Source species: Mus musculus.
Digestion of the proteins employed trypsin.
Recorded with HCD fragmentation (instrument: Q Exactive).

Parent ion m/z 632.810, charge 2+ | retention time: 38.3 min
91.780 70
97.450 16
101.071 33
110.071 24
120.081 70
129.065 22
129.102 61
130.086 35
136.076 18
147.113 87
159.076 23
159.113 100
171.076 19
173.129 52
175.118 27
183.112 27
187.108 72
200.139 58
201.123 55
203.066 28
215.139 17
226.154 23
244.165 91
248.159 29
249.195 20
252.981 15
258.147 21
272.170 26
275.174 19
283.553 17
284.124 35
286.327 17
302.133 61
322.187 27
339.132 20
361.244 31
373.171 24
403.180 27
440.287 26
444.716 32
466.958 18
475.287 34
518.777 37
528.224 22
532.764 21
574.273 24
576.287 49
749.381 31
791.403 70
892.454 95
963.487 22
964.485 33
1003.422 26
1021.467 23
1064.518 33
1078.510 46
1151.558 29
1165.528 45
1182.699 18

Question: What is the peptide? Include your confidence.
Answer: VSDATGQMNLTK
Confidence in the match: 0.90

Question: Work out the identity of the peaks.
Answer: 101.071 = imm Q, 129.102 = y1-H2O, 130.086 = y1-NH3, 147.113 = y1, 159.113 = a2, 187.108 = b2, 248.159 = y2, 284.124 = b3-H2O, 302.133 = b3, 361.244 = y3, 373.171 = b4, 475.287 = y4, 574.273 = y11-H2O^2, 791.403 = y7, 892.454 = y8, 963.487 = y9, 1078.510 = y10

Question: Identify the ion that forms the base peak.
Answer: The peak at m/z 159.113 comes from a2, that is, the first 2 residues (VS), charge 1+, minus CO.